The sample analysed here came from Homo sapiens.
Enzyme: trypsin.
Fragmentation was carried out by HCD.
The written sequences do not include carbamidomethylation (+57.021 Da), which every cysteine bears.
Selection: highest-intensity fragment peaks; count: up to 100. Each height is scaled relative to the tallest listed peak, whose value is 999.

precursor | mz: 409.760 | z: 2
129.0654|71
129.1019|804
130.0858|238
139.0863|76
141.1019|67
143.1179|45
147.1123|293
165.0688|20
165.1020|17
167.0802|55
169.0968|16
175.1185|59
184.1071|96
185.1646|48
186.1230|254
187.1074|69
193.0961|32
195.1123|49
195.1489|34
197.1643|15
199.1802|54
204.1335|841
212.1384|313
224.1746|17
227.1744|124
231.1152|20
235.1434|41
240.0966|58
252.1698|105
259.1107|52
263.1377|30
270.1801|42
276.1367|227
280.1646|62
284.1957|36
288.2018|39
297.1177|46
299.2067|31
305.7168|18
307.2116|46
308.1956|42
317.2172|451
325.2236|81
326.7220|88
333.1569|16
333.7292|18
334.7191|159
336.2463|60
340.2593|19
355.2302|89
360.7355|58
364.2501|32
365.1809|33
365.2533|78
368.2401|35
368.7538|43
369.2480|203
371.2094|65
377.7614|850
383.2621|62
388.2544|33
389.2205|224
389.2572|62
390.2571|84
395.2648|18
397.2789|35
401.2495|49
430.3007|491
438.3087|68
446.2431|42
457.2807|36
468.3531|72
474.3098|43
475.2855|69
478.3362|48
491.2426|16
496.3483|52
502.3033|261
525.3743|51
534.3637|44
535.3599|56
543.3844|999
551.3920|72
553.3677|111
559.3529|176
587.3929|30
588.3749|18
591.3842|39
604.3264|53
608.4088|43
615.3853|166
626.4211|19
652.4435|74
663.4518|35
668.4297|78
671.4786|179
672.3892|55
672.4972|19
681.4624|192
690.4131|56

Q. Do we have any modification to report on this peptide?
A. Yes. To be listed: oxidation on M1.

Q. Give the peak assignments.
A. y1 +K 147.11, y2 +G 204.13, y3 +L 317.22, y4 +L 430.30, y5 +L 543.38, y6 +K 671.48, y6^2 336.25, b2 +M[Oxidation]K 276.14, b3 +L 389.22, b4 +L 502.30, b5 +L 615.39, b5^2 308.20, y1-H2O 129.10, y1-NH3 130.09, y2-H2O 186.12, y2-NH3 187.11, y3-H2O 299.21, b2-CH4SO 212.14, b2-NH3 259.11, b3-CH4SO 325.22, b3-H2O 371.21, b4-CH4SO 438.31, b5-CH4SO 551.39, b6-CH4SO 608.41, a4 474.31, a5 587.39, precursor-CH4SO^2 377.76, precursor-NH3^2 401.25, internal LL-CO 199.18, internal LL 227.17, internal LLG 284.20, internal LLL 340.26, internal LLLG 397.28, internal KLLL 468.35

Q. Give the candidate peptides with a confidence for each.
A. M[Oxidation]KLLLGK
Assignment confidence: 99%
Not ruled out: -

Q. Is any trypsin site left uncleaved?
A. The chain stayed uncut after K2, which makes 1.

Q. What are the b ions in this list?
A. b2, b3, b4 and b5.

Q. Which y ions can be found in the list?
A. y1, y2, y3, y4, y5 and y6.